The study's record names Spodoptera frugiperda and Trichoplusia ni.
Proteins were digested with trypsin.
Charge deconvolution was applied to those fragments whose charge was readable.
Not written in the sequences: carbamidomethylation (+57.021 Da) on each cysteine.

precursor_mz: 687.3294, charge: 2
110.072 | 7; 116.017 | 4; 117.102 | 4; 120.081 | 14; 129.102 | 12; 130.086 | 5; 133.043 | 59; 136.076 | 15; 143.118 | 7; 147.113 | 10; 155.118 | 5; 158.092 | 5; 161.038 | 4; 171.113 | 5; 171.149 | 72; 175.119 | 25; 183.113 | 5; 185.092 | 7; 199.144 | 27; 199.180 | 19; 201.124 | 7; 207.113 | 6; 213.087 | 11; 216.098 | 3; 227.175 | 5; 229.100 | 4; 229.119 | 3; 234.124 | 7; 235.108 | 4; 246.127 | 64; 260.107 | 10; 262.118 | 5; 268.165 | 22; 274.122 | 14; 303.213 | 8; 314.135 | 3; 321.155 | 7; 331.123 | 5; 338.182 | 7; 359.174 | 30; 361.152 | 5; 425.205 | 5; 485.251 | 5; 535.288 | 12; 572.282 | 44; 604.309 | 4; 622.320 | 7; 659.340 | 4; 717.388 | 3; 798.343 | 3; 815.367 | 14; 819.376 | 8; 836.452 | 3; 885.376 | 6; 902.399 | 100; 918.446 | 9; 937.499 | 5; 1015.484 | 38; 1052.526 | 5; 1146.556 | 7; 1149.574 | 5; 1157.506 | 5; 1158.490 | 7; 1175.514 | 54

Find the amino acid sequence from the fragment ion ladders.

The neutral mass of the precursor (m/z 687.3294, 2+) is 1372.644 Da.

y-ion ladder, read starting at the C-terminus, from H2O plus a proton (19.018):
y1 175.119: +156.101 = R
y2 338.182: +163.063 = Y
y3 485.251: +147.069 = F
y4 572.282: +87.031 = S
y6 815.367: +243.085 = a gap (could be D + Q, or E + N, or G + W, in either order)
y7 902.399: +87.032 = S
y8 1015.484: +113.085 = L/I
y9 1175.514: +160.030 = C(+57.02)
Subtracting the last y ion from MH+: 198.14 = a mass that would fit V + V

b ladder from the N-terminus, baseline proton = 1.007:
b2 199.144: +198.137 = a mass that would fit V + V
b3 359.174: +160.030 = C(+57.02)

Partial sequence: <gap 198.137>CLS<gap 243.085>SFYR. Read L as L or I.

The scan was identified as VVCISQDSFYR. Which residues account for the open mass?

198.137: VV, 198.137 by calculation
243.085: QD, 243.086 by calculation
Its calculated mass is 1372.645 Da, and the precursor gives 1372.644.

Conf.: near certain, 99%
Peaks accounted for: 175.119 y1 +R, 338.182 y2 +Y, 485.251 y3 +F, 572.282 y4 +S, 815.367 y6 +QD, 902.399 y7 +S, 1015.484 y8 +I, 1175.514 y9 +C, 199.144 b2 +VV, 359.174 b3 +C, 158.092 y1-17, 321.155 y2-17, 798.343 y6-17, 885.376 y7-17, 1157.506 y9-18, 1158.490 y9-17, 171.149 a2, 183.113 internal-IS-18, 201.124 internal-IS, 207.113 internal-SF-28, 216.098 internal-SQ, 235.108 internal-SF, 246.127 internal-CI-28, 260.107 internal-VC, 274.122 internal-CI, 331.123 internal-SQD, 361.152 internal-CIS, 120.081 imm(F), 133.043 imm(C(cam)), 136.076 imm(Y)